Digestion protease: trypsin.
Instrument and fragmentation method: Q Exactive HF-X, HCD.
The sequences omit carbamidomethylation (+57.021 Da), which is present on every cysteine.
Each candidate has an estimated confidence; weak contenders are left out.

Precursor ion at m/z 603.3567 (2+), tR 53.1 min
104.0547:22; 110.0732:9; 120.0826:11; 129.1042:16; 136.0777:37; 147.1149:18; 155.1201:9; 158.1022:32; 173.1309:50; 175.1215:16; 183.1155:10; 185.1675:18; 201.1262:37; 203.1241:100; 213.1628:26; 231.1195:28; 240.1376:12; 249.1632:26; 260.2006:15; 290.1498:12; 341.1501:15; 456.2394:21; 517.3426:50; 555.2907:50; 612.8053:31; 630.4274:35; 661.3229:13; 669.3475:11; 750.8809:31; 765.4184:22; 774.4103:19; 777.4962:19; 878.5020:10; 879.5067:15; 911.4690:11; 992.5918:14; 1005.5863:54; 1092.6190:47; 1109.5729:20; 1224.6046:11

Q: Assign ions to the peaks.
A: 120.08: immonium F | 129.10: y(1)-H2O | 147.11: y(1) | 173.13: a(2) | 183.12: b(2)-H2O | 201.13: b(2) | 240.14: b(3)-H2O | 260.20: y(2) | 517.34: y(5) | 630.43: y(6) | 777.50: y(7) | 1005.59: y(10) | 1092.62: y(11)

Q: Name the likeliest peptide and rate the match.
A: LSGGNFIGTVLK, very strong